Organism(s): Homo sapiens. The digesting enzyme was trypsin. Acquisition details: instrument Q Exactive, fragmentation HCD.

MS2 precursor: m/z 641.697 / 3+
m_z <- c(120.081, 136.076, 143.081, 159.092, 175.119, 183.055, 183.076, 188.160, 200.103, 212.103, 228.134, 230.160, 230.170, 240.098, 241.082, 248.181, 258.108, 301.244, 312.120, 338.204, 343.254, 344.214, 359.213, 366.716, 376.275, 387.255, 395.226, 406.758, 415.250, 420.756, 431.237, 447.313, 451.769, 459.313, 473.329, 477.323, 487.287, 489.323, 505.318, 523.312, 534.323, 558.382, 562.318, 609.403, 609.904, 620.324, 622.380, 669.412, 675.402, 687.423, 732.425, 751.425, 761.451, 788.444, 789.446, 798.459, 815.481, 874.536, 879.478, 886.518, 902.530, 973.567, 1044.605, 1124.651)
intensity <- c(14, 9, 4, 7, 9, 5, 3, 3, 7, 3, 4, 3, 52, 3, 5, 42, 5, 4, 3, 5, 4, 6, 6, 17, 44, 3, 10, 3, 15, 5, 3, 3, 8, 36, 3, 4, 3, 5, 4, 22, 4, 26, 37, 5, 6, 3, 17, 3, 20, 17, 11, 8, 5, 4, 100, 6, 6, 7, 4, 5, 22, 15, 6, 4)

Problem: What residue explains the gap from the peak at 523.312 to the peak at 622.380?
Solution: Difference 99.068, in line with valine (V) (residue mass 99.068).

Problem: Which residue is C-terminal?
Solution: K (lysine).

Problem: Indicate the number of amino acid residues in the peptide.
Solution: 14 residues in total.

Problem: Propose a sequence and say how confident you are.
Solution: [+229.1629]-NAFIGGLAAQEVM[+15.9949]K[+229.1629] [99%]

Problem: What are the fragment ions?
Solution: y1 376.275, y2 523.312, y3 622.380, y4 751.425, y5 879.478, b1 344.214, b2 415.250, b3 562.318, b4 675.402, b5 732.425, b6 789.446, b7 902.530, b8 973.567, b9 1044.605, y2-CH4SO 459.313, y3-CH4SO 558.382, y4-CH4SO 687.423, y5-CH4SO 815.481, y5-H2O^2 431.237, y6-CH4SO 886.518, a2 387.255, a3 534.323, a6 761.451, a7 874.536, int. AA 143.081, int. AQ 200.103, int. IGG 228.134, int. QE-H2O 240.098, int. QE 258.108, immonium F 120.081, whole tag 230.170

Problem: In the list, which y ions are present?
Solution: y1, y2, y3, y4 and y5.

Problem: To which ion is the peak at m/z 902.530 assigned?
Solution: m/z 902.530 corresponds to b7, i.e. the first 7 residues (NAFIGGL), charge 1+.

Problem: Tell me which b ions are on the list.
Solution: b1, b2, b3, b4, b5, b6, b7, b8 and b9.

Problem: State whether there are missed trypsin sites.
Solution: None were missed.